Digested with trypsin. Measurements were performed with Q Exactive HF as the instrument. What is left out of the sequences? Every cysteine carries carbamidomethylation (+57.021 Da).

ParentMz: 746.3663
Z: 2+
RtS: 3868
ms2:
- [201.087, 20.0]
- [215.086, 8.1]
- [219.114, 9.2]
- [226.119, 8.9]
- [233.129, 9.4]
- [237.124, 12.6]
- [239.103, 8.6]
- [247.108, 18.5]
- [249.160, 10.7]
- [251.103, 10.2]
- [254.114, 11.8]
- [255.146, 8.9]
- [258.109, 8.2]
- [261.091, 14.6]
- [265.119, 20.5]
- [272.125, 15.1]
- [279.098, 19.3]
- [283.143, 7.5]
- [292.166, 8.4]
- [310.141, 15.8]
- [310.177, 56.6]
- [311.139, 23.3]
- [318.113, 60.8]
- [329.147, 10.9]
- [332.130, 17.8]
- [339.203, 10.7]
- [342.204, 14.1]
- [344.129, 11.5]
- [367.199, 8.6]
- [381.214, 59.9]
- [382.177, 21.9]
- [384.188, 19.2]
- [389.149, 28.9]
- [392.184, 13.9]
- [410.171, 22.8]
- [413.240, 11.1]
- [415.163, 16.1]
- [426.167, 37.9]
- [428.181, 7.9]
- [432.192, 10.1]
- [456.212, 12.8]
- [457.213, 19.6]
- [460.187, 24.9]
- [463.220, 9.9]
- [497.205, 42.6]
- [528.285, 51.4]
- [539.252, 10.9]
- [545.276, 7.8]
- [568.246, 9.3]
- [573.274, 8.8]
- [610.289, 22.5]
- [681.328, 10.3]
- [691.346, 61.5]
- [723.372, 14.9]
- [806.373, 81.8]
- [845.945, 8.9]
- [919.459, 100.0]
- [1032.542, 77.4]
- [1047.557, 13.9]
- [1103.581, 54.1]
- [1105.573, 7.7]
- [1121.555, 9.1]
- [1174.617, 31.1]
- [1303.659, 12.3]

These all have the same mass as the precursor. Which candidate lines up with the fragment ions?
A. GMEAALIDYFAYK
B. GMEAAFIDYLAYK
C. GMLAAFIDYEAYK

Best fit: A

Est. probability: 0.99
Fragment matches: 201.087 (EA internal) | 219.114 (FA internal) | 251.103 (DY-CO internal) | 254.114 (EAA-H2O internal) | 261.091 (ME internal) | 272.125 (EAA internal) | 279.098 (DY internal) | 283.143 (YF-CO internal) | 292.166 (y2-H2O) | 310.177 (y2) | 311.139 (YF internal) | 318.113 (b3) | 332.130 (MEA internal) | 342.204 (LID internal) | 381.214 (y3) | 382.177 (YFA internal) | 389.149 (b4) | 392.184 (IDY internal) | 413.240 (ALID internal) | 426.167 (DYF internal) | 432.192 (a5) | 460.187 (b5) | 497.205 (DYFA internal) | 528.285 (y4) | 539.252 (IDYF internal) | 545.276 (a6) | 573.274 (b6) | 691.346 (y5) | 806.373 (y6) | 919.459 (y7) | 1032.542 (y8) | 1103.581 (y9) | 1174.617 (y10) | 1303.659 (y11)